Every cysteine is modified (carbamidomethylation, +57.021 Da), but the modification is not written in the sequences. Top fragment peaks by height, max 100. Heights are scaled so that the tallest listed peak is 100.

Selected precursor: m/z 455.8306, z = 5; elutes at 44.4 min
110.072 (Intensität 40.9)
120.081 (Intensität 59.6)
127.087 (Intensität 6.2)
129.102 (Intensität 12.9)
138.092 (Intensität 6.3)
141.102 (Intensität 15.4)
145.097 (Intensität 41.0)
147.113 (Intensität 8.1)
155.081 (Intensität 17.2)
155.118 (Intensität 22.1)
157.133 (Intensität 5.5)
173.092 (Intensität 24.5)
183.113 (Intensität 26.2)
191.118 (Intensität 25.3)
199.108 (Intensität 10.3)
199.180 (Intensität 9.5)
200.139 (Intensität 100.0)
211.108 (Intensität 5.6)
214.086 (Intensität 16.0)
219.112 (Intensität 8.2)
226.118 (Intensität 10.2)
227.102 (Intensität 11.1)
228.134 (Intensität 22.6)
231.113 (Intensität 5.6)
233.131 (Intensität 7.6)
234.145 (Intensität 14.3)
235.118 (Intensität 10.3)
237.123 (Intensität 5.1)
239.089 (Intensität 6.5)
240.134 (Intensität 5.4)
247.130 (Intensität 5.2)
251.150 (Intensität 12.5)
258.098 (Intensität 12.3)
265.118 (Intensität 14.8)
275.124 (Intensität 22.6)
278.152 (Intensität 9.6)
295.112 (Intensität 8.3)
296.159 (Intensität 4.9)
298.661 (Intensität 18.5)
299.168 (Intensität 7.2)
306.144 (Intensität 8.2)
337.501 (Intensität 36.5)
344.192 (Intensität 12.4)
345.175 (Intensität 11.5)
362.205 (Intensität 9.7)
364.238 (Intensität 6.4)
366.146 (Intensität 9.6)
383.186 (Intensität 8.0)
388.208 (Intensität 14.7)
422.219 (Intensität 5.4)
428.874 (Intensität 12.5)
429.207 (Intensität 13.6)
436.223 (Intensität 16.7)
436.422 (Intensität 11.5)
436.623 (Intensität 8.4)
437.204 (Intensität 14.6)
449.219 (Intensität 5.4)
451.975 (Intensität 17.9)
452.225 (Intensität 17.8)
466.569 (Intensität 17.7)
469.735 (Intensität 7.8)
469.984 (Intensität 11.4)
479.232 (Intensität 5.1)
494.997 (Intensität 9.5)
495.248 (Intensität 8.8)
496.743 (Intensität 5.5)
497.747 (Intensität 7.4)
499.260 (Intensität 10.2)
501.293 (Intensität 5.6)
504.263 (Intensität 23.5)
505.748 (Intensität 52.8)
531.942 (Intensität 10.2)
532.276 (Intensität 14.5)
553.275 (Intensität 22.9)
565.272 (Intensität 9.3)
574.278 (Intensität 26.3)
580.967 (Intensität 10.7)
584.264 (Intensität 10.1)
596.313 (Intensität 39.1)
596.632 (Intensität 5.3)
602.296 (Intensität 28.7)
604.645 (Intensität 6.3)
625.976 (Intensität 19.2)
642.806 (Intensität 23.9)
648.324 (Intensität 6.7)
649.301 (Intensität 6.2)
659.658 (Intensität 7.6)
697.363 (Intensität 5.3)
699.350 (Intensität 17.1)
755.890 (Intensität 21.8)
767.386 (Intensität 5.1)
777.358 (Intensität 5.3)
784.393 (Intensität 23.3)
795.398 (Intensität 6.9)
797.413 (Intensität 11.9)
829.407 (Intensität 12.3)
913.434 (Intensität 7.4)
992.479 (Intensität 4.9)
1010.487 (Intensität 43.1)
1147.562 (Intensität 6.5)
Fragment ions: {"147.113": "y1", "234.145": "y2", "362.205": "y3", "499.260": "y4", "596.313": "y5", "298.661": "y5++", "697.363": "y6", "784.393": "y7", "913.434": "y8", "1010.487": "y9", "505.748": "y9++", "337.501": "y9+++", "574.278": "y10++", "383.186": "y10+++", "642.806": "y11++", "428.874": "y11+++", "699.350": "y12++", "466.569": "y12+++", "755.890": "y13++", "504.263": "y13+++", "829.407": "y14++", "553.275": "y14+++", "602.296": "y15+++", "625.976": "y16+++", "659.658": "y17+++", "228.134": "b2", "299.168": "b3", "129.102": "y1-H2O", "344.192": "y3-H2O", "345.175": "y3-NH3", "173.092": "y3-NH3++", "992.479": "y9-H2O", "496.743": "y9-H2O++", "565.272": "y10-H2O++", "797.413": "y14-CH4SO++", "211.108": "b2-NH3", "200.139": "a2", "452.225": "prec-H2O^5", "191.118": "int. AF-CO", "199.108": "int. TP", "219.112": "int. AF", "227.102": "int. PE", "235.118": "int. HP", "247.130": "int. HH-CO", "251.150": "int. IH", "275.124": "int. HH", "295.112": "int. FM[Oxidation]", "366.146": "int. AFM[Oxidation]", "388.208": "int. IHH", "479.232": "int. AFM[Oxidation]I", "501.293": "int. IIHH", "110.072": "imm. H", "120.081": "imm. F", "429.207": "y11+++ M+1"}
Interpretation: NLATAFM[Oxidation]IIHHPESTPHQSK, 99%
Modified residues: oxidation on M7; Molecular formula: C100H155N29O30S; Explained intensity: 68%; Backbone bonds with an ion: 18 of 19

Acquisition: organism=Homo sapiens. Proteolysis: trypsin. These are HCD spectra.